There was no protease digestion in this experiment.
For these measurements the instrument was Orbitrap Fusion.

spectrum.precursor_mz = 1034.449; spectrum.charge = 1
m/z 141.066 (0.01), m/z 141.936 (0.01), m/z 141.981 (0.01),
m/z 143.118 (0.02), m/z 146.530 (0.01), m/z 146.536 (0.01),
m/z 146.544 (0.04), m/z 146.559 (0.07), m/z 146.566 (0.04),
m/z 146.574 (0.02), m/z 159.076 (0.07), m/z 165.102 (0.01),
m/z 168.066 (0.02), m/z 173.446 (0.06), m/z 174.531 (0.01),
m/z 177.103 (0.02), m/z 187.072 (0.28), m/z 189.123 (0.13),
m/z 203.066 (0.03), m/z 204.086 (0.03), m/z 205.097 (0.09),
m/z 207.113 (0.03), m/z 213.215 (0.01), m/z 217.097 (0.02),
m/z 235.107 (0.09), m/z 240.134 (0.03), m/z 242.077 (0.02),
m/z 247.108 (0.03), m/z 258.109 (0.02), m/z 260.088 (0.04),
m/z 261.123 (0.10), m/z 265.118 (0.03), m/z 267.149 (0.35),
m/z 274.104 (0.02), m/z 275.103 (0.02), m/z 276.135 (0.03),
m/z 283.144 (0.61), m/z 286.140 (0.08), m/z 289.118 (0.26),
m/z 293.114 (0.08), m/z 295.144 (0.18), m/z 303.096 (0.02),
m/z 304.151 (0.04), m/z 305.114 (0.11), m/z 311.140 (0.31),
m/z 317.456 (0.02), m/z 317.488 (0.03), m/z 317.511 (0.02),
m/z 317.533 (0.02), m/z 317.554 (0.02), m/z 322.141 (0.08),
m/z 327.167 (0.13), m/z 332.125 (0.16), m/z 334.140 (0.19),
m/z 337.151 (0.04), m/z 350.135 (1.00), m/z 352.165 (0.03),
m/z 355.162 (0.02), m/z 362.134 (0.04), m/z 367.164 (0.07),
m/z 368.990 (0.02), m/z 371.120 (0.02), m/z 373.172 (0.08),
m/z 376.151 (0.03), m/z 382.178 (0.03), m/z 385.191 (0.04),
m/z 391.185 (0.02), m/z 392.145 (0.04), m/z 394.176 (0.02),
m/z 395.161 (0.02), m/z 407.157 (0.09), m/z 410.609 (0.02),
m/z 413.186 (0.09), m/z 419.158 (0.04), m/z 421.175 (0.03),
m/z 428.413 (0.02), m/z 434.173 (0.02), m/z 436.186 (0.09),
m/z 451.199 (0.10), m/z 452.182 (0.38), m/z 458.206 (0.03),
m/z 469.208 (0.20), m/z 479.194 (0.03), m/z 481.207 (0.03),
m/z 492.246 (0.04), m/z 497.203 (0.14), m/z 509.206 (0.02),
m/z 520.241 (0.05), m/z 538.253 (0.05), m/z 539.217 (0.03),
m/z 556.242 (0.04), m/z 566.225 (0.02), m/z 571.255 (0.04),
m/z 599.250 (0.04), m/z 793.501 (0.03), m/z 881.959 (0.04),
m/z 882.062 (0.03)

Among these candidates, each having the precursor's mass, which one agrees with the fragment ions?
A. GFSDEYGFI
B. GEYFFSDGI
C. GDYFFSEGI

Which one? B, GEYFFSDGI.

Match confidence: 0.99
Matched peaks:
159.08,a2
187.07,b2
189.12,y2
242.08,int. SDG-H2O
260.09,int. SDG
286.14,y3-H2O
304.15,y3
322.14,a3
350.14,b3
373.17,y4-H2O
382.18,int. FFS
391.19,y4
407.16,int. FSDG
458.21,int. YFF
469.21,a4
479.19,b4-H2O
497.20,b4
520.24,y5-H2O
538.25,y5